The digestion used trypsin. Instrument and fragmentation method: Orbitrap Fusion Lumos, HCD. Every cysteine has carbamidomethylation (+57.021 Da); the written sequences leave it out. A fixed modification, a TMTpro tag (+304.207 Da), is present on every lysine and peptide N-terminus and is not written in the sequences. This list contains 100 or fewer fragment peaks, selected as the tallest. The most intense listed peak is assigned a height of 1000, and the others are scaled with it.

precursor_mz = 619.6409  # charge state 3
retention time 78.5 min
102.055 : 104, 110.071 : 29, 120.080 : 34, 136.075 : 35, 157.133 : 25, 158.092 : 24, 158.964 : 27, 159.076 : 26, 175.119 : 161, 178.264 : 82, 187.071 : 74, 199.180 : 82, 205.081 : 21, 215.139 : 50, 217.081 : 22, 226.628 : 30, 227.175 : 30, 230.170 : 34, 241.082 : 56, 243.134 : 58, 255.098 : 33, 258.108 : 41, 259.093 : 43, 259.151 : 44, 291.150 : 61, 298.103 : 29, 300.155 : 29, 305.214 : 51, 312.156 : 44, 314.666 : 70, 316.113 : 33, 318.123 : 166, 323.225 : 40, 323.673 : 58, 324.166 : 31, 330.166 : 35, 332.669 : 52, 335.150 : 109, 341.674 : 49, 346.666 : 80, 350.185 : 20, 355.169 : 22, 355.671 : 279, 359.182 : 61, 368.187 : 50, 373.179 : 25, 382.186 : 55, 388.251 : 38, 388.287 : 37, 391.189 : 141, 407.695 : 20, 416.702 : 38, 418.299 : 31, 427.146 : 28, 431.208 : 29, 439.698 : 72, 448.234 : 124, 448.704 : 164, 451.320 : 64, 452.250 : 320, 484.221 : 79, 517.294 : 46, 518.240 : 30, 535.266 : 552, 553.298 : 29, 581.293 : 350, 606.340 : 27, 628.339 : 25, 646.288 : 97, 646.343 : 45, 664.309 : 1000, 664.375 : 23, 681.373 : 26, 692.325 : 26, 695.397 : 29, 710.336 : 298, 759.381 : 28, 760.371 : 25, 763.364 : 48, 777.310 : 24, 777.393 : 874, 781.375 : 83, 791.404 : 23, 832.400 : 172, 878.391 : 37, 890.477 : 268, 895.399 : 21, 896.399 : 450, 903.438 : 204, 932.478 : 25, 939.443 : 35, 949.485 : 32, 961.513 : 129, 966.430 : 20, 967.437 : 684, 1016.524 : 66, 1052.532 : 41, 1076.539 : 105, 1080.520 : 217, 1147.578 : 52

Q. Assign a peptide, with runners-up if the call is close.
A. M[Oxidation]EEADALIESLCR
Confidence: 99%

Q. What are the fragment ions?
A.
y5 664.309
y6 777.393
b6 967.437
y4 535.266
b5 896.399
b2 581.293
b1 452.250
b3 710.336
y7 890.477
b7 1080.520
b6-CH4SO 903.438
b5-CH4SO 832.400
y2-NH3 318.123
y1 175.119
y8 961.513
y3 448.234
y2 335.150
y9 1076.539
E immonium 102.055
b4 781.375
int LI-CO 199.180
int AD 187.071
b7-CH4SO 1016.524
int IE 243.134
int EE-H2O 241.082
y10 1147.578
whole tag 305.214
int IE-CO 215.139
b4-H2O 763.364
b2-CH4SO 517.294
int IES-H2O 312.156
int EE 259.093
a7 1052.532
int ADA 258.108
b5-H2O 878.391
int IES 330.166
a6 939.443
int EAD 316.113
y4-NH3 518.240
int LI 227.175
int DAL 300.155
y3-NH3 431.208
a2 553.298
int EAD-H2O 298.103
y6-H2O 759.381
int AD-CO 159.076
b3-H2O 692.325
y6-NH3 760.371
y1-NH3 158.092
int ES 217.081

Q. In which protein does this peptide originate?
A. 26S proteasome non-ATPase regulatory subunit 1 (Psmd1, Q3TXS7), residues 560 to 572.